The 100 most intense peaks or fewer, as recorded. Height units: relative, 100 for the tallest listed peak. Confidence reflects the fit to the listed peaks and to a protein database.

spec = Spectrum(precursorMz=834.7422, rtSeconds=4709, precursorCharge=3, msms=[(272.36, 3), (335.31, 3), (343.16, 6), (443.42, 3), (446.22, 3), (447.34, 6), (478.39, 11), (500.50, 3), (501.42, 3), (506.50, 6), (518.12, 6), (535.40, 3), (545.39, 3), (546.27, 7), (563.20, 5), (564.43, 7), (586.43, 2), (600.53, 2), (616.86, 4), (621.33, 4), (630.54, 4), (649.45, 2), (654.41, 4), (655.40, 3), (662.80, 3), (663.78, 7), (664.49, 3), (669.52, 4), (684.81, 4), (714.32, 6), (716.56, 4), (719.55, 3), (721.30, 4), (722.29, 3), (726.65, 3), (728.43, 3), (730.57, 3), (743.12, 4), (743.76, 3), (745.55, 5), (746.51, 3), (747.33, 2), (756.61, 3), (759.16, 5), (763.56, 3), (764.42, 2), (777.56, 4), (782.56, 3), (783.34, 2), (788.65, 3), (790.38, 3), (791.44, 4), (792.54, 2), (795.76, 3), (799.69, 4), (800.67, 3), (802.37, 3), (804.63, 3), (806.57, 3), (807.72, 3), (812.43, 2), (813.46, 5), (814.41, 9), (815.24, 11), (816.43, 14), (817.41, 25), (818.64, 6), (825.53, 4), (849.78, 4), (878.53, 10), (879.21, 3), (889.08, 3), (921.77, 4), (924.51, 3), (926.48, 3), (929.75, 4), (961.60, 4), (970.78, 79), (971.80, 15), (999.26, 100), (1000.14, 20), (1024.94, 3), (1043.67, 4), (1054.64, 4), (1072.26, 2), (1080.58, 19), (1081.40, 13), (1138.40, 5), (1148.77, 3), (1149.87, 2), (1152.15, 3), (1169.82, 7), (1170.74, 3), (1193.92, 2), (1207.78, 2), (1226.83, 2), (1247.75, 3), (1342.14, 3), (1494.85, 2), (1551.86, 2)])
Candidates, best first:
1. VENYGPSGAPAVLVDYAHTDDALK, probability 99%
Modifications: none; Elemental formula: C111H168N28O38; Theoretical neutral mass: 2501.2074 Da; Matched intensity: 36%; Bonds covered: 6 of 23; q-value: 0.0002; Protein match: UDP-N-acetylmuramoyl-L-alanyl-D-glutamate--2,6-diaminopimelate ligase (murE, Q1D0S5); Residues: 339-362; Neutral mass: 2501.205 Da; Order taken from the database: V1-N3, P6-S7, G8-A9, P10-D20, D21-K24
Fragment assignments: 446.22 y4+; 814.41 y15++; 878.53 y17++; 970.78 y19++; 999.26 y20++; 1080.58 y21++; 343.16 b3+; 563.20 b5+

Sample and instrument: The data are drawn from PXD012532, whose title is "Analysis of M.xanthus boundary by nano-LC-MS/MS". The sample analysed here came from Myxococcus xanthus DK 1622. Recorded for this sample: strain: DK1622; material: colony cells from interaction zone; medium: CTT agar (1.5%); pairing: wild type with wild type (non-boundary); genotype: wild type. The sample was digested using trypsin. Acquired on LTQ Orbitrap Velos with CID. Low-resolution MS/MS; allow 0.5 m/z on fragment masses.